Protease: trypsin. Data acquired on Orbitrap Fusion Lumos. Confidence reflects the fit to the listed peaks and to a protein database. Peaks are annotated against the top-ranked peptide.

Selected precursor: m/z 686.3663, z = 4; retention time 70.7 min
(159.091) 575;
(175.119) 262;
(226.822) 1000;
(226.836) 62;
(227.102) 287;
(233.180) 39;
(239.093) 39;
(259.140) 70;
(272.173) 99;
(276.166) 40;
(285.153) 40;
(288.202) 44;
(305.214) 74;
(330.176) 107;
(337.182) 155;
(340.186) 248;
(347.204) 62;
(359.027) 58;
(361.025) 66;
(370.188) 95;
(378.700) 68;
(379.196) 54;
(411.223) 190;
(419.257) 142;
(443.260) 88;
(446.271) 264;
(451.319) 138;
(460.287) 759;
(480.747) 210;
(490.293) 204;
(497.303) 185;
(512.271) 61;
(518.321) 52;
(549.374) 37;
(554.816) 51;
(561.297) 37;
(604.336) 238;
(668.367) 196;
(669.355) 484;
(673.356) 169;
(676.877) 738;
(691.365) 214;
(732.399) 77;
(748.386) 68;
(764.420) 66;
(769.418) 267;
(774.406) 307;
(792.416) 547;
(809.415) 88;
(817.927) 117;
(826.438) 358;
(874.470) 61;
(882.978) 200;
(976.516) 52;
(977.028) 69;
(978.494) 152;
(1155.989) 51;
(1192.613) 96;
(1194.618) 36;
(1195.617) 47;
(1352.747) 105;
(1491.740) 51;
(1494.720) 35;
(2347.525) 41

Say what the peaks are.
ion	m/z
immonium W	159.09
y1	175.12
internal LNG	285.15
intact tag	305.21
b1	419.26
y4	446.27
b2	490.29
y6^2	497.30
y7^2	554.82
y5	561.30
b3	604.34
y9-NH3^2	668.37
b4-H2O	673.36
y9^2	676.88
b4	691.37
y10-NH3^2	732.40
a5	764.42
y11^2	769.42
b5-H2O	774.41
b5	792.42
y12-NH3^2	817.93
y12^2	826.44
y13-NH3^2	874.47
y13^2	882.98
b6	978.49
y9	1352.75

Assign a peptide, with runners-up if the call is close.
  [TMTpro]-NANSTWLNGQPFDK[TMTpro]DLSAR - 0.99

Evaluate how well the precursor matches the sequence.
By calculation the m/z is 686.3668, which means an error of -0.8 ppm.